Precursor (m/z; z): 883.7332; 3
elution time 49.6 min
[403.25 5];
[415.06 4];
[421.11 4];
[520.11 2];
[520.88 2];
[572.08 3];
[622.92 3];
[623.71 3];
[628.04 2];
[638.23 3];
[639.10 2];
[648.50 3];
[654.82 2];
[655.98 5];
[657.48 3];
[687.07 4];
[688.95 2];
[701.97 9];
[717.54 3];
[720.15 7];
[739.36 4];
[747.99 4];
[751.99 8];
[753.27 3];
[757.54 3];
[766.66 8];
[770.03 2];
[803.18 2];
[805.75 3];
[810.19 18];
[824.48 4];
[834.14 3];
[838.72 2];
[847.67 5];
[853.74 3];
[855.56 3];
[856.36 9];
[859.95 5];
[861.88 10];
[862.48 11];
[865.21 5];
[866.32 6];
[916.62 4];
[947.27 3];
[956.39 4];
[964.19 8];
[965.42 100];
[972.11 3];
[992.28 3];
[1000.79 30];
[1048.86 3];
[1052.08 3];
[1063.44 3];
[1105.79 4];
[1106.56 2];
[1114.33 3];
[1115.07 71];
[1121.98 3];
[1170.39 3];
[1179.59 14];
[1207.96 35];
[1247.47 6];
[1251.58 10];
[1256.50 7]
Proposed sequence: M(ox)SGEC(nem)APNVSVSVSTSHTTISGGGSR (prob. 0.99)
Chemical formula: C105H173N33O43S2 | Monoisotopic mass: 2648.1806 Da | Intensity explained: 62% | Cleavages seen: 10 of 25 | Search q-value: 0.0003 | Taxon: Homo sapiens | Precursor neutral mass: 2648.178 Da | Order not shown by the fragments: C5-A6, P7-N8, V11-V13, S14-I20, S21-R26
Peak assignments: 421.11 b4 | 520.11 y6 | 701.97 b13^2 | 720.15 b6 | 766.66 y16^2 | 810.19 y17^2 | 859.95 y18^2 | 965.42 y20^2 | 1000.79 y21^2 or b19-NH3^2 | 1115.07 y22^2 | 1179.59 y23^2 | 1207.96 y24^2 | 1247.47 y13 | 1251.58 y25^2

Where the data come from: Protease: trypsin. These are CID spectra acquired on Orbitrap Fusion Lumos. Low-resolution MS/MS; allow 0.5 m/z on fragment masses.